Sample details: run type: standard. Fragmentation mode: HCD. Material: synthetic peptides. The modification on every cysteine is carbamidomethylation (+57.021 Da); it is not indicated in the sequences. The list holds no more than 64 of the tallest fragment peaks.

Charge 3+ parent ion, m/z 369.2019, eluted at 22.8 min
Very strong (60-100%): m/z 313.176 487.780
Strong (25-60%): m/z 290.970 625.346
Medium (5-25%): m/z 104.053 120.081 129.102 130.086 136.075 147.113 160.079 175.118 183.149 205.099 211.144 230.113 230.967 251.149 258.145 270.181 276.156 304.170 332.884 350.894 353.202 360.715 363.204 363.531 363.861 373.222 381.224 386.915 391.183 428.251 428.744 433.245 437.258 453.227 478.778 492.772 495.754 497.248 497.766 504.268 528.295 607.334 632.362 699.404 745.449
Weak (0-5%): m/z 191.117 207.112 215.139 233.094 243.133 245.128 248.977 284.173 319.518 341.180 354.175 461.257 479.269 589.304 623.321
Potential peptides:
  MTQIKIDEK [0.99]
Elemental formula: C47H84N12O16S
Calculated monoisotopic mass: 1104.5849 Da
Precursor mass error: -0.9 ppm
Matched intensity: 39%
Residues the ladder does not order: none
Matched peaks:
147.113  y1
276.156  y2
391.183  y3
504.268  y4
632.362  y5
745.449  y6
373.222  y6++
437.258  y7++
487.780  y8++
233.094  b2
129.102  y1-H2O
130.086  y1-NH3
258.145  y2-H2O
428.251  y7-H2O++
428.744  y7-NH3++
478.778  y8-H2O++
479.269  y8-NH3++
205.099  a2
363.204  parent-H2O+++
363.531  parent-NH3+++
104.053  imm M